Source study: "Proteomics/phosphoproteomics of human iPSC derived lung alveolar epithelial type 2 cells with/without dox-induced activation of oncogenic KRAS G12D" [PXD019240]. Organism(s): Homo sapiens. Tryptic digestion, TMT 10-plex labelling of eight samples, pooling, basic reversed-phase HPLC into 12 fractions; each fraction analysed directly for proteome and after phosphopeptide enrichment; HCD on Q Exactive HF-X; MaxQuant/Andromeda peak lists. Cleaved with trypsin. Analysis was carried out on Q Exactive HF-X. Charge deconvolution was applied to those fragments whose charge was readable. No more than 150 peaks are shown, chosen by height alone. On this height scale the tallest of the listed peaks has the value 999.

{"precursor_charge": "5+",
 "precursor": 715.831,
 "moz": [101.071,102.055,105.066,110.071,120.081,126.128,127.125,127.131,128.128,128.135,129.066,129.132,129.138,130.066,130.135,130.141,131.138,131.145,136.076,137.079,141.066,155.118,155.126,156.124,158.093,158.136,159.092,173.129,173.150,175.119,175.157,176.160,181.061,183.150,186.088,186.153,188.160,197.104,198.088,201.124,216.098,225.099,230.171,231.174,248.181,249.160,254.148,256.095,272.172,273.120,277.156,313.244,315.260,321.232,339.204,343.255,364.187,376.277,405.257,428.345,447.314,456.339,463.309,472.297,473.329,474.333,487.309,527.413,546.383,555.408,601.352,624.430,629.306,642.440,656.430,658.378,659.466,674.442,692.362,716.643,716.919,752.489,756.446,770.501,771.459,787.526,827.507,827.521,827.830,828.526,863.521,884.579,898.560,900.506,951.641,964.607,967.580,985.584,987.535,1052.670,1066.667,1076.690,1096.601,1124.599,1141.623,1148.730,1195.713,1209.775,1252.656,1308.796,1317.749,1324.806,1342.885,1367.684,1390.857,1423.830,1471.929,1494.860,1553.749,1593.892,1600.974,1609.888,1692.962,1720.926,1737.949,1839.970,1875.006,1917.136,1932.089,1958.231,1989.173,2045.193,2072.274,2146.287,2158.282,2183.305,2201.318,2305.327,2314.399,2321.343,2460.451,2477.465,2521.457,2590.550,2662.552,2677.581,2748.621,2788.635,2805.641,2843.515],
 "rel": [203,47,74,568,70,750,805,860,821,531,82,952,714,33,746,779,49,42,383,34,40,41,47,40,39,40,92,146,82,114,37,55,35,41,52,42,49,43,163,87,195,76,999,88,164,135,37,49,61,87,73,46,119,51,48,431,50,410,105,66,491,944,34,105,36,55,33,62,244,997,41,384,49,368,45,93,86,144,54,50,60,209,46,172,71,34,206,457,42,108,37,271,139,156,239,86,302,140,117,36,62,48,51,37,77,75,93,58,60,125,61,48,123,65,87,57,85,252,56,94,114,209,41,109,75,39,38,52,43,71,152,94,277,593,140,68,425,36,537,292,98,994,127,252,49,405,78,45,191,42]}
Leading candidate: [+229.1629]-LLVSQGASIYIENK[+229.1629]EEK[+229.1629]TPLQVAK[+229.1629]
Posterior probability: 99%
Runners-up: none in contention
Mods: a TMT 6/10/11-plex tag on the N-terminus, a TMT 6/10/11-plex tag on K14, a TMT 6/10/11-plex tag on K17 and a TMT 6/10/11-plex tag on K24; Molecular formula: C151[13C]16H280N34[15N]4O46; Calculated monoisotopic mass: 3574.1157 Da; Explained intensity: 73%; Protein match: 26S proteasome non-ATPase regulatory subunit 10 (PSMD10, O75832); Residues the ladder does not order: K17-T18
Peak annotations: 376.28 y(1) | 447.31 y(2) | 546.38 y(3) | 674.44 y(4) | 787.53 y(5) | 884.58 y(6) | 1342.89 y(8) | 1471.93 y(9) | 1600.97 y(10) | 1958.23 y(11) | 2072.27 y(12) | 2201.32 y(13) | 2314.40 y(14) | 2477.47 y(15) | 2677.58 y(17) | 2748.62 y(18) | 2805.64 y(19) | 343.26 b(1) | 456.34 b(2) | 555.41 b(3) | 642.44 b(4) | 770.50 b(5) | 827.52 b(6) | 898.56 b(7) | 985.58 b(8) | 2788.64 b(19) | 656.43 y(4)-18 | 2183.31 y(13)-18 | 2460.45 y(15)-17 | 624.43 b(4)-18 | 752.49 b(5)-18 | 967.58 b(8)-18 | 315.26 a(1) | 428.35 a(2) | 527.41 a(3) | 129.07 int(GA) | 158.09 int(QG-28) | 173.13 int(SI-28) | 186.09 int(QG) | 198.09 int(SQ-18) | 201.12 int(SI) | 216.10 int(SQ) | 249.16 int(IY-28) | 273.12 int(SQG) | 277.16 int(IY) | 339.20 int(PLQ) | 364.19 int(SIY) | 487.31 int(K[+229.1629]E) | 601.35 int(ENK[+229.1629]) | 101.07 immonium Q | 102.06 immonium E | 136.08 immonium Y | 230.17 whole tag | 126.13 reporter | 127.13 reporter | 127.13 reporter | 128.13 reporter | 128.14 reporter | 129.13 reporter | 129.14 reporter | 130.14 reporter | 130.14 reporter | 131.14 reporter | 131.15 reporter | 137.08 immonium Y isotope | 231.17 whole tag isotope | 828.53 b(6) isotope